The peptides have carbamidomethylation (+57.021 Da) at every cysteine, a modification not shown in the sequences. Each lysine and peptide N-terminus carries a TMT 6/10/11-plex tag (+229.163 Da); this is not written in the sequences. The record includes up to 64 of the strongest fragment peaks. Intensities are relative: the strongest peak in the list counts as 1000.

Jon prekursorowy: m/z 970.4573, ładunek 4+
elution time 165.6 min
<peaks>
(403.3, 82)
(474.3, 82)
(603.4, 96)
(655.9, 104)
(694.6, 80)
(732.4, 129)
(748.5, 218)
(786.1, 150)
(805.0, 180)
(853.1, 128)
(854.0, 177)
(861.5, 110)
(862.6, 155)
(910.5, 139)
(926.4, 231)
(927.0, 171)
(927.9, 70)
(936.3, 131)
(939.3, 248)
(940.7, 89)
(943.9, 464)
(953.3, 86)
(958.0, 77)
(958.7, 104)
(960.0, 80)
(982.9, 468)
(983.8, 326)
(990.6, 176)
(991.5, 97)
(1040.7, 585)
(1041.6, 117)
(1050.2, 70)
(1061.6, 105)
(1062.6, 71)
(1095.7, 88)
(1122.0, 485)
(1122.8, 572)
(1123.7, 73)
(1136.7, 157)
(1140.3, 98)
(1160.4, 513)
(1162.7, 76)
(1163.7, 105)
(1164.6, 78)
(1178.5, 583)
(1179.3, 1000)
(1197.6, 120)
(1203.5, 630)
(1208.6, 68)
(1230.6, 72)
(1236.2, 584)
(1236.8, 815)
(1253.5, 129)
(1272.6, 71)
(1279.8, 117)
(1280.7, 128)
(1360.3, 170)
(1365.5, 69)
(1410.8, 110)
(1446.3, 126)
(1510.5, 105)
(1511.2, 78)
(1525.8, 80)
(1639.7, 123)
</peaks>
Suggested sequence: GSLVVTNGGVEHDLDQIDYIDSCTAEEEEAEVR
Reliability: 90%
Not ruled out: none close
Formula: C159[13C]4H257N42[15N]O64S
Precursor error: -0.0 ppm
Intensity explained: 24%
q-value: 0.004
Source protein: DISP complex protein LRCH3 (LRCH3, Q96II8)
Position in protein: 359-391
Neutral mass: 3877.800 Da
Marked peaks:
<peaks>
(403.3, 82) "y3"
(474.3, 82) "y4"
(603.4, 96) "y5"
(655.9, 104) "none"
(694.6, 80) "none"
(732.4, 129) "y6"
(748.5, 218) "none"
(786.1, 150) "none"
(805.0, 180) "none"
(853.1, 128) "none"
(854.0, 177) "none"
(861.5, 110) "y7"
(862.6, 155) "none"
(910.5, 139) "none"
(926.4, 231) "b16(2+)"
(927.0, 171) "none"
(927.9, 70) "none"
(936.3, 131) "none"
(939.3, 248) "none"
(940.7, 89) "none"
(943.9, 464) "none"
(953.3, 86) "none"
(958.0, 77) "none"
(958.7, 104) "y16(2+)"
(960.0, 80) "none"
(982.9, 468) "b17(2+)"
(983.8, 326) "none"
(990.6, 176) "y8"
(991.5, 97) "y8+i"
(1040.7, 585) "none"
(1041.6, 117) "none"
(1050.2, 70) "none"
(1061.6, 105) "y9"
(1062.6, 71) "y9+i"
(1095.7, 88) "b10-H2O"
(1122.0, 485) "b19(2+)"
(1122.8, 572) "none"
(1123.7, 73) "none"
(1136.7, 157) "y19(2+)"
(1140.3, 98) "none"
(1160.4, 513) "none"
(1162.7, 76) "y10"
(1163.7, 105) "none"
(1164.6, 78) "none"
(1178.5, 583) "b20(2+)"
(1179.3, 1000) "none"
(1197.6, 120) "none"
(1203.5, 630) "none"
(1208.6, 68) "none"
(1230.6, 72) "none"
(1236.2, 584) "none"
(1236.8, 815) "none"
(1253.5, 129) "none"
(1272.6, 71) "none"
(1279.8, 117) "none"
(1280.7, 128) "none"
(1360.3, 170) "none"
(1365.5, 69) "none"
(1410.8, 110) "none"
(1446.3, 126) "none"
(1510.5, 105) "none"
(1511.2, 78) "none"
(1525.8, 80) "none"
(1639.7, 123) "none"
</peaks>

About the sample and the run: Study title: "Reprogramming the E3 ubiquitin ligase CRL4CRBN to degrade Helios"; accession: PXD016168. The sample was obtained from Homo sapiens. Recorded for this sample: run type: fraction series; strain: Jurkat; material: cells; health: T-cell acute lymphoblastic leukemia cell line; time: 4 hours; tmt channels: vehicle (DMSO) x3, ALV1 1 µM, ALV2 1 µM; fraction: 16. Digestion of the proteins employed trypsin. Run on Orbitrap Fusion Lumos, fragmented with CID. MS2 resolution: low (0.5 m/z tolerance).